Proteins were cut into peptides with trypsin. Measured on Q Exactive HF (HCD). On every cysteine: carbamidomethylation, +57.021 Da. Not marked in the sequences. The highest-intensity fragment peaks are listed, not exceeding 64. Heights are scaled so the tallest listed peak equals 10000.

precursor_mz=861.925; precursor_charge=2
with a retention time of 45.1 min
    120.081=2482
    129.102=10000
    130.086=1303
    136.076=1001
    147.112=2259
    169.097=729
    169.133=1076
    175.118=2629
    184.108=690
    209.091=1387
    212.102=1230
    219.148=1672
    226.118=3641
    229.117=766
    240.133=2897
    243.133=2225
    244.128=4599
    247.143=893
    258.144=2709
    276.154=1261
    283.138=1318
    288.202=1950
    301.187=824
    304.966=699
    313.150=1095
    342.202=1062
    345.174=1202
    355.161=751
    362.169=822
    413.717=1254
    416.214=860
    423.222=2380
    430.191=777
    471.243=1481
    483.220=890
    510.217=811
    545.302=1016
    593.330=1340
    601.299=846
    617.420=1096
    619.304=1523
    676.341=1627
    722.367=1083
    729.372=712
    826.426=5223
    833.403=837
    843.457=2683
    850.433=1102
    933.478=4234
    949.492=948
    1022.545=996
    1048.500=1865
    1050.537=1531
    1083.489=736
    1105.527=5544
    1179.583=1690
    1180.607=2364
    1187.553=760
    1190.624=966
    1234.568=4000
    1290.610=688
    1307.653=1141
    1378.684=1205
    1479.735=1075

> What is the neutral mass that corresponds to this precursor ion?
1721.835 Da, obtained as 2 × (m/z − 1.00728).

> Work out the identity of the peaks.
120.081	imm. F
129.102	y1-H2O
130.086	y1-NH3
147.112	y1
226.118	b2-H2O
244.128	b2
258.144	y2-H2O
276.154	y2
301.187	KTA internal
345.174	b3
416.214	b4
423.222	y3
430.191	TAQE internal
593.330	y5
722.367	y6
833.403	y7-NH3
850.433	y7
949.492	y8
1050.537	y9
1179.583	y10
1187.553	b11
1290.610	y11-NH3
1307.653	y11
1378.684	y12
1479.735	y13

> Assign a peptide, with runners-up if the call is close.
DKTAQETVQEGIFEK
Est. probability: 99%